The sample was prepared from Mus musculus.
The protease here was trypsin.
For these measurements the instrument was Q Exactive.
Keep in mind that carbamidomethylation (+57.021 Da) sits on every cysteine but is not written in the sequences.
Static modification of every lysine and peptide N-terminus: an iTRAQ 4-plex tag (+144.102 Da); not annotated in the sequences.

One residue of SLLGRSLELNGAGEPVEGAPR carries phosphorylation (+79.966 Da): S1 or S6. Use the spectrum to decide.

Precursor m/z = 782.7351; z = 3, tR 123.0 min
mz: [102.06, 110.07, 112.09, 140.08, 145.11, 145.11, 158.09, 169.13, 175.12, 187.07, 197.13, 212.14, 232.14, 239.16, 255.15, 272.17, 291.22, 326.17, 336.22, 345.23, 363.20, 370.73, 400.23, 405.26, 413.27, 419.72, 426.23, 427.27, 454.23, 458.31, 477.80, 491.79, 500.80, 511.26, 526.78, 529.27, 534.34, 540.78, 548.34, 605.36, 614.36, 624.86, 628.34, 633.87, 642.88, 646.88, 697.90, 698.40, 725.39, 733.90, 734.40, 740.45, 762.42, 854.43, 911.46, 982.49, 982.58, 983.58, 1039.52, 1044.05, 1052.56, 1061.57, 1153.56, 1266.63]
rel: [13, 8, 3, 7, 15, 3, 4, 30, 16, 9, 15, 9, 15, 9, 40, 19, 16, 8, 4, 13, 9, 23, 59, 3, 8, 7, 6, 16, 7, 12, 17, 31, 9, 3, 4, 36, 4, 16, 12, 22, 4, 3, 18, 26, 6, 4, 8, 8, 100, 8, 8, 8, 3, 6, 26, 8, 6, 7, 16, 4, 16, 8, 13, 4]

What is seen for b1 at 232.14, b2 at 345.23 and b3 at 458.31 fits S6 and does not fit S1. The modified site is S6, giving SLLGRS[Phospho]LELNGAGEPVEGAPR.

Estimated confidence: 99%
Peaks accounted for: y7 725.39; y4 400.23; y2-NH3 255.15; y5 529.27; b8-H3PO4^2 491.79; PV-CO internal 169.13; b11-H3PO4^2 633.87; y9 911.46; b6-H3PO4^2 370.73; b10-H3PO4^2 605.36; y2 272.17; y6 628.34; y11 1039.52; b7-H3PO4^2 427.27; b8^2 540.78; y1 175.12; intact tag 145.11; b1 232.14; PV internal 197.13; imm(E) 102.06; y12 1153.56; b2 345.23; b3 458.31; b9-H3PO4^2 548.34; y7^2 363.20; GE internal 187.07; b6-H3PO4 740.45; b13-H3PO4^2 13C 698.40; EPV internal 326.17; y10 982.49; b13-H3PO4^2 697.90; b6^2 419.72; PVEGA internal 454.23; b8-H3PO4 13C 983.58; b8-H3PO4 982.58; y8 854.43; y1-NH3 158.09; y13 1266.63; b5^2 336.22; b14-H3PO4^2 762.42; imm(R-NH3) 112.09; y5-H2O 511.26